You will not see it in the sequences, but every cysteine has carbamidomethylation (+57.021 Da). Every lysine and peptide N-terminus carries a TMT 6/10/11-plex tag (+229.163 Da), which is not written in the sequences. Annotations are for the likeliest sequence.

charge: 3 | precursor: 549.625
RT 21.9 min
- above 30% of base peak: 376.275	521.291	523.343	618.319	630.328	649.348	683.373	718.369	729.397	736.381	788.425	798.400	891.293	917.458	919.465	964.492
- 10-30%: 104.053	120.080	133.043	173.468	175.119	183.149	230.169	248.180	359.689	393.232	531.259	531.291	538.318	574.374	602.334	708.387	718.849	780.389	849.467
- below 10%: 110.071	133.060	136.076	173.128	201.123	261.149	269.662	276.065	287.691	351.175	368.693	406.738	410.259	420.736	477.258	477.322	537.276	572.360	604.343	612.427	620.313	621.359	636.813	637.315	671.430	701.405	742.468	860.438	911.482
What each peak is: y1 376.275 | y2 523.343 | y3 683.373 | y4 798.400 | y5 911.482 | b1 393.232 | b2 521.291 | b3 649.348 | b4 736.381 | b5 849.467 | b6 964.492 | y4-H2O 780.389 | b4-H2O 718.369 | a3 621.359 | a4 708.387 | int(SL-CO) 173.128 | int(SL) 201.123 | int(DC) 276.065 | imm. F 120.080 | imm. C(cam) 133.043 | imm. Y 136.076 | intact tag 230.169
Peptide: YQQSLDCFK (confidence 99%)
Explained intensity: 48%; Bonds covered: 8 of 8; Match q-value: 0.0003; Organism: Chaetomium thermophilum

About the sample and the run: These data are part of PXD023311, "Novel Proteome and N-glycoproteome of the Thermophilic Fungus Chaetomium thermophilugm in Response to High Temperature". Species: Thermochaetoides thermophila. Digestion protease: trypsin. Recorded with HCD fragmentation (instrument: Q Exactive Plus).